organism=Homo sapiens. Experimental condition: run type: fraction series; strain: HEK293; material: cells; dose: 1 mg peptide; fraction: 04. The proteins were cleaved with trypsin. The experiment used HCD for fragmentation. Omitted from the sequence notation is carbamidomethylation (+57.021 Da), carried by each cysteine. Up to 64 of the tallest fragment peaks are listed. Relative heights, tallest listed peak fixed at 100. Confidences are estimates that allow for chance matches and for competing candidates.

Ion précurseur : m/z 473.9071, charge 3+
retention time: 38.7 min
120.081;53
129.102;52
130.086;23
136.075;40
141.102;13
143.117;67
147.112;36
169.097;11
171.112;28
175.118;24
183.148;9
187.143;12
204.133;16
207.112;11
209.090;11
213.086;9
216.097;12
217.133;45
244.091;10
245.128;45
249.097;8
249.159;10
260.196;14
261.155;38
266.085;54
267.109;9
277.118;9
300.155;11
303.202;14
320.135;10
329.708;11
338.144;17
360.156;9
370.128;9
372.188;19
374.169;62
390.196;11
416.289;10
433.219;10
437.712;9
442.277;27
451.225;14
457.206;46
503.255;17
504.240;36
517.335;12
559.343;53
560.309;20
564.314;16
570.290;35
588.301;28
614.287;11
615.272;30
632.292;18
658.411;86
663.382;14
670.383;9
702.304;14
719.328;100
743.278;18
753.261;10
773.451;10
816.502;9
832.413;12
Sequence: PFETLLSQNQ[+0.9840]GGK - likely, 70%; PFETLLSQN[+0.9840]QGGK - long shot, 25%
Too few site-determining ions to place the modification firmly.
Source protein: Glutathione S-transferase P (GSTP1, P09211) | Position in protein: 129-141 | Observed mass: 1418.699 Da
Annotated peaks for the leading candidate: y7 (719.328) | b3 (374.169) | immonium F (120.081) | y1-H2O (129.102) | b4-H2O (457.206) | b2 (245.128) | a2 (217.133) | y3 (261.155) | y5 (504.240) | y1 (147.112) | b5-H2O (570.290) | y6-NH3 (615.272) | b5 (588.301) | y1-NH3 (130.086) | a5 (560.309) | y4-H2O (372.188) | y6 (632.292) | y2 (204.133) | y7-NH3 (702.304) | y8 (832.413) | internal SQ (216.097) | y4 (390.196) | internal NQ[+0.9840] (244.091) | internal FE (277.118)